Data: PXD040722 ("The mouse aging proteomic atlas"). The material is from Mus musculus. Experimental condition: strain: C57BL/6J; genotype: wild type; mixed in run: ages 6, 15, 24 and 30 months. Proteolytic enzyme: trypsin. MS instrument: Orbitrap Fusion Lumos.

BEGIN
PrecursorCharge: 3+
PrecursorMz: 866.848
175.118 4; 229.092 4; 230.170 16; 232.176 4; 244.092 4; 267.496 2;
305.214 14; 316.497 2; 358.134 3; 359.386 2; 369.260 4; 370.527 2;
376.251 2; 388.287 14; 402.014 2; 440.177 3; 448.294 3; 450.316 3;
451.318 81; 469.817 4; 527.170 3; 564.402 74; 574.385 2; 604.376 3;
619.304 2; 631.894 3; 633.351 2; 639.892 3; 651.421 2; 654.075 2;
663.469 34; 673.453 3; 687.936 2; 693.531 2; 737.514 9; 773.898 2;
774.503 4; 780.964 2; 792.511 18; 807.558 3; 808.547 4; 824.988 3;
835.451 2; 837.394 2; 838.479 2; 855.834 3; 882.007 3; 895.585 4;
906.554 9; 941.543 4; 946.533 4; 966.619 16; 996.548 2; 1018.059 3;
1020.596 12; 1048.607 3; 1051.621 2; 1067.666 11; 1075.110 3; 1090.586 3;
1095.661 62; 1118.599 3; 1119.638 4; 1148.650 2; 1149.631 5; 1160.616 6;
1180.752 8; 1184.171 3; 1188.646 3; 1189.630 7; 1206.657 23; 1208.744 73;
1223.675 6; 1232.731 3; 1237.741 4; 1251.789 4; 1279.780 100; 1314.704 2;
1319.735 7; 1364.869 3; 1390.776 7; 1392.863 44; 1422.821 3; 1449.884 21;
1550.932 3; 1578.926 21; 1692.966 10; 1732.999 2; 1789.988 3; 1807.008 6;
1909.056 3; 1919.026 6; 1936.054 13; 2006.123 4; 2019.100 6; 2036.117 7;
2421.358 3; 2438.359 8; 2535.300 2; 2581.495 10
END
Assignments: 451.318 (y1+) | 564.402 (y2+) | 663.469 (y3+) | 792.511 (y4+) | 906.554 (y5+) | 1020.596 (y6+) | 1149.631 (y7+) | 1206.657 (y8+) | 1319.735 (y9+) | 1390.776 (y10+) | 737.514 (b1+) | 369.260 (b1++) | 808.547 (b2+) | 895.585 (b3+) | 448.294 (b3++) | 966.619 (b4+) | 1095.661 (b5+) | 1208.744 (b6+) | 1279.780 (b7+) | 1392.863 (b8+) | 1449.884 (b9+) | 1578.926 (b10+) | 1692.966 (b11+) | 1807.008 (b12+) | 1936.054 (b13+) | 1018.059 (b14++) | 774.503 (y4-H2O+) | 1188.646 (y8-H2O+) | 1189.630 (y8-NH3+) | 687.936 (b8-H2O++) | 780.964 (b10-H2O++) | 838.479 (b11-NH3++) | 1789.988 (b12-NH3+) | 1919.026 (b13-NH3+) | 1067.666 (a5+) | 1180.752 (a6+) | 1251.789 (a7+) | 1364.869 (a8+) | 1550.932 (a10+) | 229.092 (NN internal) | 244.092 (EN internal) | 358.134 (ENN internal) | 305.214 (intact tag)
Match: [+304.2071]-K[+304.2071]ASAELALGENNEVLK[+304.2071] (very strong)
Share of listed intensity explained: 78%
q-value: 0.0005
Protein: Aspartate aminotransferase, mitochondrial (Got2, P05202)
Residues the ladder does not order: none